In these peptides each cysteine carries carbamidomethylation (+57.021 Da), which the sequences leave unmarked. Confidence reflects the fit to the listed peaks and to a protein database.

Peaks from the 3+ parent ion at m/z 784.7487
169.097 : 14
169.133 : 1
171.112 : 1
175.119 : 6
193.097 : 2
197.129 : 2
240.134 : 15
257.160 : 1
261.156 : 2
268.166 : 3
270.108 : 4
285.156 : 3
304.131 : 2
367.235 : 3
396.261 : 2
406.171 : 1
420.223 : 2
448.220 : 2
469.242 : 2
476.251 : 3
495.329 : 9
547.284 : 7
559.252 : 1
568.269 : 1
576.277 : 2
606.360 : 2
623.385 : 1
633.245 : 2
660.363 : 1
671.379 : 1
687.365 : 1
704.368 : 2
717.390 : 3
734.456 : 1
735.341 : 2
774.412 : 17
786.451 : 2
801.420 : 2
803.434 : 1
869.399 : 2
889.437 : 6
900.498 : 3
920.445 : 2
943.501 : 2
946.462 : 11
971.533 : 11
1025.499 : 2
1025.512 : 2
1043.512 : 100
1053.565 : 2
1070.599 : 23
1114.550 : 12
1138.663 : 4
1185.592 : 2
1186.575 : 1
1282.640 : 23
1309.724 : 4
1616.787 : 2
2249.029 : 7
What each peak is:
1043.512 y11
1282.640 y14
1070.599 b10
774.412 y8
240.134 internal PAA
169.097 internal PA
1114.550 y12
946.462 y10
971.533 b9
547.284 y5
175.119 y1
889.437 y9
1309.724 b13
270.108 internal PGD
285.156 b3
900.498 b8
367.235 internal PVAV
717.390 y7
268.166 internal PVA
476.251 y4
576.277 b5
396.261 internal KPVA
1185.592 y13
420.223 a4
448.220 b4
1025.499 y11-H2O
801.420 b7
1053.565 b10-NH3
197.129 internal PV
704.368 b6
406.171 internal NYQ
169.133 internal PV-CO
171.112 b2
559.252 b5-NH3
660.363 y6
257.160 a3
Best match: GINYQKPVAVPAAPGDGGLASVDR - secure
Calculated monoisotopic mass: 2351.2234 Da | Mass error: +0.4 ppm | Intensity explained: 85% | Source protein: Tubulin alpha chain (BJF96_g7765, A0A2J8CQZ0) | Protein positions: 355-378 | Observed mass: 2351.224 Da | Peptide ends: one end was not made by the enzyme | Stretches of unproven order: G1-I2, S21-D23

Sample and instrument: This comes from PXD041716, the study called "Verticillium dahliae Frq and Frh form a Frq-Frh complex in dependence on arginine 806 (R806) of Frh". Material from Verticillium dahliae JR2 was analysed. The proteins were cleaved with trypsin. The measurements were made on Q Exactive HF. Processing: isotope clusters collapsed and converted to charge 1; other peaks left as measured.